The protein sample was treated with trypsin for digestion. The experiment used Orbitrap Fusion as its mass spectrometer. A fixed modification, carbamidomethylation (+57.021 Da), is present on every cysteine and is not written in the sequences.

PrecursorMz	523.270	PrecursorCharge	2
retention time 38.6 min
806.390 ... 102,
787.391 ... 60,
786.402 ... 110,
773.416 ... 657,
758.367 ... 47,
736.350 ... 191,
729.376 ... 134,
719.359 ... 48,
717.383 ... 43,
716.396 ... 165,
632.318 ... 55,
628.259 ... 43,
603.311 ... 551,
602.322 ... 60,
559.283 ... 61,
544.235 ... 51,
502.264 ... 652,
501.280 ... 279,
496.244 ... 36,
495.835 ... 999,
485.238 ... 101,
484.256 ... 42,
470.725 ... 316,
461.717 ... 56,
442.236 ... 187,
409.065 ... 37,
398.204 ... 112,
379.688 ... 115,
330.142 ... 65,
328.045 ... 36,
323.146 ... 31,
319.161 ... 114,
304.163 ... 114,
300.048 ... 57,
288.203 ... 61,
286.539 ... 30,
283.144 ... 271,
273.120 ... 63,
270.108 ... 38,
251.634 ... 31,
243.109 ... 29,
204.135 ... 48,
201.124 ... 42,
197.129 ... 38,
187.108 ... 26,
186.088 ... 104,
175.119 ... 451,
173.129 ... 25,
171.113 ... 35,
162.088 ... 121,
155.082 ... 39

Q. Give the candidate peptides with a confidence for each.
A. SGQGLTPTER
Reliability: 90%
Alternative assignments: none

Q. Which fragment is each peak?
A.
y1 175.119
y2 304.163
y4 502.264
y5 603.311
y6 716.396
y7 773.416
b3 273.120
b4 330.142
y4-H2O 484.256
y4-NH3 485.238
y8-H2O^2 442.236
int(GL) 171.113
int(GQ) 186.088
int(GQG) 243.109